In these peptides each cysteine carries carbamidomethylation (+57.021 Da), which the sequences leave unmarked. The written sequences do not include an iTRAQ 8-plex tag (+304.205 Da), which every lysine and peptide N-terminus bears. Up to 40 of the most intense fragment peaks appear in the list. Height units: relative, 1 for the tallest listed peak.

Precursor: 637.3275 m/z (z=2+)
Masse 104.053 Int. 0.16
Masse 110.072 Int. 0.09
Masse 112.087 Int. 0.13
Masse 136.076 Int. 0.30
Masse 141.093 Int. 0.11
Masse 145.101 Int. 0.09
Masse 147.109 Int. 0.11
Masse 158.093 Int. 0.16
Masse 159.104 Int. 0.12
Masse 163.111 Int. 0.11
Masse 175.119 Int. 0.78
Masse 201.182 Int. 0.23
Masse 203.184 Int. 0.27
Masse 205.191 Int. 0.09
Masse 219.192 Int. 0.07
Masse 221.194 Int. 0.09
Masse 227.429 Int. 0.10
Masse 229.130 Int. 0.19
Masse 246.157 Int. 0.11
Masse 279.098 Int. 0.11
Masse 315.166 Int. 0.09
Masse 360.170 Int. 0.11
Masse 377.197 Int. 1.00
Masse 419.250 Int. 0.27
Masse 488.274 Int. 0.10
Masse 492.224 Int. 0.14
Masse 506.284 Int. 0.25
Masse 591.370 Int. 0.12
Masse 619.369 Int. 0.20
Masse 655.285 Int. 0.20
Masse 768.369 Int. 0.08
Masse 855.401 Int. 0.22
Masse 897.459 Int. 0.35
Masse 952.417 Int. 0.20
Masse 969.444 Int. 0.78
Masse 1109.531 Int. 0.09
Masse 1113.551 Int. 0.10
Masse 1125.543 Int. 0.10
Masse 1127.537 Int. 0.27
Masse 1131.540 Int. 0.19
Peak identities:
- y1, 175.12
- y2, 246.16
- y3, 377.20
- y4, 492.22
- y5, 655.29
- y6, 768.37
- y7, 855.40
- b1, 419.25
- b2, 506.28
- b3, 619.37
- b5, 897.46
- y1-NH3, 158.09
- y2-NH3, 229.13
- y3-NH3, 360.17
- b2-H2O, 488.27
- a3, 591.37
- int(YD), 279.10
- immonium M, 104.05
- immonium R-NH3, 112.09
- immonium Y, 136.08
Interpretation: NSLYDMAR 0.99
Calculated mass: 1272.6439 Da
Neutral mass: 1272.640 Da
Residues whose order the peaks leave open: none

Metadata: Species of origin: Capra hircus. The sample: strain: Anhui white goat; material: ovary; itraq mix: prepubertal and pubertal ovaries. The proteins had been digested by trypsin. Mass spectrometer: Q Exactive HF.